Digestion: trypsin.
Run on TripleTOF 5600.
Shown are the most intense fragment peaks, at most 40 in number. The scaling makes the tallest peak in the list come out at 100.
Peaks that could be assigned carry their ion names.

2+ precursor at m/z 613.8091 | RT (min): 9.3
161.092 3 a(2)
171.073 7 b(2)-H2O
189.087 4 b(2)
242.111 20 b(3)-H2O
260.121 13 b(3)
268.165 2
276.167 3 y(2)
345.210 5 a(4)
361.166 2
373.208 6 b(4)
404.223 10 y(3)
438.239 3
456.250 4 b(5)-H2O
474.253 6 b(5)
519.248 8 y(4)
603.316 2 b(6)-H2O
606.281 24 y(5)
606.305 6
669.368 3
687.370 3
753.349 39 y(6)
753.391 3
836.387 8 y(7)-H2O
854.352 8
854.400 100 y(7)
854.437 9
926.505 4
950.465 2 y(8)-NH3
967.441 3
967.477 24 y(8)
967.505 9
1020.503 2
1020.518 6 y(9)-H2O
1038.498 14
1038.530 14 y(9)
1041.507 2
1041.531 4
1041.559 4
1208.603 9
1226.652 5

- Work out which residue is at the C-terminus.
  R, arginine.

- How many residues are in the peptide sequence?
  Length: 11 residues.

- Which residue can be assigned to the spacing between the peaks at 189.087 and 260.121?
  A difference of 71.034 is observed; it matches alanine (A), residue mass 71.037.

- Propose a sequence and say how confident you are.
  {"STALTFSDQTR": "90%"}

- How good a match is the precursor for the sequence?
  The calculated value is m/z 613.8042, and the resulting error is +8.0 ppm.

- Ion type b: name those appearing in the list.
  b2, b3, b4 and b5.

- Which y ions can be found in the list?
  y2, y3, y4, y5, y6, y7, y8 and y9.

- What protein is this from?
  Esterase EstA (estA1, A0A2K4WP01), residues 527 to 537; number of other genes with the same peptide: 6.